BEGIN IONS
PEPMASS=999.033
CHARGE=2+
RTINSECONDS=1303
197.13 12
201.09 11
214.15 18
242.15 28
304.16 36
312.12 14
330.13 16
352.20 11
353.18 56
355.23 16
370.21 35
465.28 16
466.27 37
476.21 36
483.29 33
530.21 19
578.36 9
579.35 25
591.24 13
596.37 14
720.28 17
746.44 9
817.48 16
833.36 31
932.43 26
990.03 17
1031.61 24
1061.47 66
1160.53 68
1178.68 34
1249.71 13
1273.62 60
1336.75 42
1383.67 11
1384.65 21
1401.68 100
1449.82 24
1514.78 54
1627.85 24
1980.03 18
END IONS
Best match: QLQLIQLVEVLEDGDER
Estimated confidence: 0.99
Other candidates: nothing close
Chemical formula: C86H145N23O31 | Intensity explained: 78% | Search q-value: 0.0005 | Taxon: Helicobacter pylori | Observed mass: 1996.051 Da
Annotation:
304.16 → y(2)
476.21 → y(4)
591.24 → y(5)
720.28 → y(6)
833.36 → y(7)
932.43 → y(8)
1061.47 → y(9)
1160.53 → y(10)
1273.62 → y(11)
1401.68 → y(12)
1514.78 → y(13)
1627.85 → y(14)
242.15 → b(2)
370.21 → b(3)
483.29 → b(4)
596.37 → b(5)
1383.67 → y(12)-H2O
1384.65 → y(12)-NH3
352.20 → b(3)-H2O
353.18 → b(3)-NH3
465.28 → b(4)-H2O
466.27 → b(4)-NH3
578.36 → b(5)-H2O
579.35 → b(5)-NH3
214.15 → a(2)
990.03 → p-H2O^2
355.23 → internal LQL

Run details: Recorded for this sample: organism: Helicobacter pylori. The proteins were cleaved with trypsin.